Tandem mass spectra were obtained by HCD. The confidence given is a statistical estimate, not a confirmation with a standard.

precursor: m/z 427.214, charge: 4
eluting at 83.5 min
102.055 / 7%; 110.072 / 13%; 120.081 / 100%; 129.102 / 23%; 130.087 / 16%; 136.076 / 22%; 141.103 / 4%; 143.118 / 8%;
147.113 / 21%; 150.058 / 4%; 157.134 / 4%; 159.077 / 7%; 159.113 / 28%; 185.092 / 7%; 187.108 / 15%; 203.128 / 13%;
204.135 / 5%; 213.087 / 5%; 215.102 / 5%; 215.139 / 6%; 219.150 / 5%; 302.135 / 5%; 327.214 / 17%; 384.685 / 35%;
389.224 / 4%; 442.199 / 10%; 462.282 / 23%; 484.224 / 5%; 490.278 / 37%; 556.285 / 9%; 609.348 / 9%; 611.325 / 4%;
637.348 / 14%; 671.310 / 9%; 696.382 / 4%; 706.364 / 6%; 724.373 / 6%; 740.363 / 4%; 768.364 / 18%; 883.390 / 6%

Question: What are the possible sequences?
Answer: RLGYFSVDPDSHQGK - 99%

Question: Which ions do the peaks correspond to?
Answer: 110.072 H immonium | 120.081 F immonium | 129.102 y1-H2O | 130.087 y1-NH3 | 136.076 Y immonium | 147.113 y1 | 185.092 int. DP-CO | 187.108 y2-NH3 | 204.135 y2 | 213.087 int. DP | 215.102 int. VD | 302.135 int. SVD | 327.214 b3 | 384.685 y7++ | 442.199 y8++ | 462.282 a4 | 490.278 b4 | 556.285 y5 | 609.348 a5 | 637.348 b5 | 671.310 y6 | 696.382 a6 | 706.364 b6-H2O | 724.373 b6 | 768.364 y7 | 883.390 y8

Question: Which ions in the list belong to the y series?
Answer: y1, y2, y5, y6, y7 and y8.